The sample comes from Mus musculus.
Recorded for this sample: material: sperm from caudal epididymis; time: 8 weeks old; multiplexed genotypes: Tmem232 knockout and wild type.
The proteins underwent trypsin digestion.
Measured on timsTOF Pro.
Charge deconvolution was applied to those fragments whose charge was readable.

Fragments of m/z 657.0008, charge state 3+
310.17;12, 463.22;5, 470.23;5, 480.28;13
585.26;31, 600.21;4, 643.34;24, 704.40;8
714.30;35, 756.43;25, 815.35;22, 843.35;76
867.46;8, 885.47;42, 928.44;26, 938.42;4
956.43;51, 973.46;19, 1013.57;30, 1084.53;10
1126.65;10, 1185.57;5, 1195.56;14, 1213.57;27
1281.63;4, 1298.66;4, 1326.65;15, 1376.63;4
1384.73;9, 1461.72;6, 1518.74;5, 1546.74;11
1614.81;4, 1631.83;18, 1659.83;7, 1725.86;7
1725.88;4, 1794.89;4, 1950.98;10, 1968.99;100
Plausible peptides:
1. SRPEDEELKELYGLYK (confident, 99%)
PTMs: none
Elemental formula: C88H137N21O30
Precursor mass error: -1.8 ppm
Matched intensity: 91%
Bond coverage: 12 of 15
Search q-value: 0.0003
Measured neutral mass: 1967.981 Da
Order not fixed by the main ion series: S1-R2, P3-E4, Y15-K16
Fragment assignments:
1968.99: precursor+
843.35: b(7)+
956.43: b(8)+
885.47: y(7)+
714.30: b(6)+
585.26: b(5)+
1013.57: y(8)+
1213.57: b(10)+
928.44: a(8)+
756.43: y(6)+
643.34: y(5)+
815.35: a(7)+
1631.83: a(14)+
1326.65: b(11)+
1195.56: b(10)-H2O+
480.28: y(4)+
310.17: y(2)+
1546.74: b(13)+
1084.53: b(9)+
1126.65: y(9)+
1384.73: y(11)+
867.46: y(7)-H2O+
1725.86: y(14)+
1659.83: b(14)+
1518.74: a(13)+
1185.57: a(10)+
470.23: b(4)+
463.22: internal ELYG
938.42: b(8)-H2O+
600.21: internal PEDEE
1298.66: a(11)+